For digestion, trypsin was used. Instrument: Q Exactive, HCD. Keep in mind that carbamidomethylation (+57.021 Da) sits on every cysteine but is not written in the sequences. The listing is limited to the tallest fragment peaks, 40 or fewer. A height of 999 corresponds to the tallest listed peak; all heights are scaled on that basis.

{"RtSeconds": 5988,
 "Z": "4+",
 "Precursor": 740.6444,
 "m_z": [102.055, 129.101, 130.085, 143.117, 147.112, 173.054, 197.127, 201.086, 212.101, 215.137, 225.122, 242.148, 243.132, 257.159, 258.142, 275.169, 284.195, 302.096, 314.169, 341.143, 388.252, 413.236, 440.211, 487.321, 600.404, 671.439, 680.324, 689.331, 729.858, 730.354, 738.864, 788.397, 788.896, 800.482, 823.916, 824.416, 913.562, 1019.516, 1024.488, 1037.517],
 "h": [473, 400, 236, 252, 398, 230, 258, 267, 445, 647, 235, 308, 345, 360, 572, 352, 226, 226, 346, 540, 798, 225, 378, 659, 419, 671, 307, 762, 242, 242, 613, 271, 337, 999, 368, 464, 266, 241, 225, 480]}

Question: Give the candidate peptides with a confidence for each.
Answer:
#1 ELSIKHDVDPNEVVAVGDEIEALVLQK (prob. 0.99)

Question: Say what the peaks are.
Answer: a1 102.055 | y1-H2O 129.101 | y1-NH3 130.085 | y1 147.112 | int(GD) 173.054 | int(EA) 201.086 | int(PN) 212.101 | a2 215.137 | b2-H2O 225.122 | int(LQ) 242.148 | b2 243.132 | y2-H2O 257.159 | y2-NH3 258.142 | y2 275.169 | int(ALV) 284.195 | int(GDE) 302.096 | int(IEA) 314.169 | int(PNE) 341.143 | y3 388.252 | int(EALV) 413.236 | int(PNEV) 440.211 | y4 487.321 | y5 600.404 | y6 671.439 | b12-H2O^2 680.324 | b12^2 689.331 | b13-H2O^2 729.858 | b13-NH3^2 730.354 | b13^2 738.864 | b14^2 788.397 | b14^2 13C 788.896 | y7 800.482 | b15^2 823.916 | b15^2 13C 824.416 | y8 913.562 | b9-H2O 1019.516 | b9 1037.517

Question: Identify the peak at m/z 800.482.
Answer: The annotation at m/z 800.482 is y7, which stands for the last 7 residues (EALVLQK), charge 1+.

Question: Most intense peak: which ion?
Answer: What appears at m/z 800.482 is y7, namely the last 7 residues (EALVLQK), charge 1+.

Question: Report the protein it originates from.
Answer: Small ribosomal subunit protein bS1 (rpsA, Q9S2K5), residues 70 to 96.